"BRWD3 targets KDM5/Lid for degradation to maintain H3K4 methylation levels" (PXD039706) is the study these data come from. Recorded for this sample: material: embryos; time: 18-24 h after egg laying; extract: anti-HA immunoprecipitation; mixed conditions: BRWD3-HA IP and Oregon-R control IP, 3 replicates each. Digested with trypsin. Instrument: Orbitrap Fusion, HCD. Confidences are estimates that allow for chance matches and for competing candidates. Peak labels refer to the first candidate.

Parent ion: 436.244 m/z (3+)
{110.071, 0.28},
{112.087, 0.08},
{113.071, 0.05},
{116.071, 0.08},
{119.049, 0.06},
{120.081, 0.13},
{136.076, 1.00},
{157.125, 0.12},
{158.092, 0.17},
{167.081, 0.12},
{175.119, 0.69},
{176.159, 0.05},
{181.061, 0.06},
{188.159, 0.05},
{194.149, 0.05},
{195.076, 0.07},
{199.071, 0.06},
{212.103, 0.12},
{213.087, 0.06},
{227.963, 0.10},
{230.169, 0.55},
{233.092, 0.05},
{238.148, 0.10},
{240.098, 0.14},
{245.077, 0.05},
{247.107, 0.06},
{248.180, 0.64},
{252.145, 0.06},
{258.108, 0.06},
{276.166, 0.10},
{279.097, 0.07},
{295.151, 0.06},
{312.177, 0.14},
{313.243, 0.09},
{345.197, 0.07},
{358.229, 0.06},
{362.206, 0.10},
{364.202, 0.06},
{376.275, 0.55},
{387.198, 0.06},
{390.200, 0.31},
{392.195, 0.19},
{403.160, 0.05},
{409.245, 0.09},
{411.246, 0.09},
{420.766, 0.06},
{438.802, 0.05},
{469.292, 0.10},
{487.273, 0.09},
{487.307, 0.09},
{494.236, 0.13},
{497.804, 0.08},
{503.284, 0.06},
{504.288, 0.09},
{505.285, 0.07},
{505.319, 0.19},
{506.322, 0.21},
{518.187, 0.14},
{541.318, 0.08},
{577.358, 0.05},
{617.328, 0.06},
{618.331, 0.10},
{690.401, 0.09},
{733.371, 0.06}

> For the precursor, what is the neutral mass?
1305.710 Da [(m/z − 1.00728) × 3].

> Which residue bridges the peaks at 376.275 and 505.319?
The spacing comes out at 129.044. That corresponds to glutamate (E), residue mass 129.043.

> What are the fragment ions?
tag ion at 230.169; a1 at 362.206; y1 at 376.275; b1 at 390.200; y2-18 at 487.307; b2 at 503.284; y2 at 505.319; b3 at 617.328; y4 at 690.401

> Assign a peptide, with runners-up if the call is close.
[TMT6plex]-C[Carbamidomethyl]INNAEK[TMT6plex]
Conf.: 98%

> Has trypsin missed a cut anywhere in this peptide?
No missed cleavages.

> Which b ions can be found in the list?
b1, b2 and b3.

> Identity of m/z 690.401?
m/z 690.401 corresponds to y4, i.e. the last 4 residues (NAEK), charge 1+.

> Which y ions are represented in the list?
y1, y2 and y4.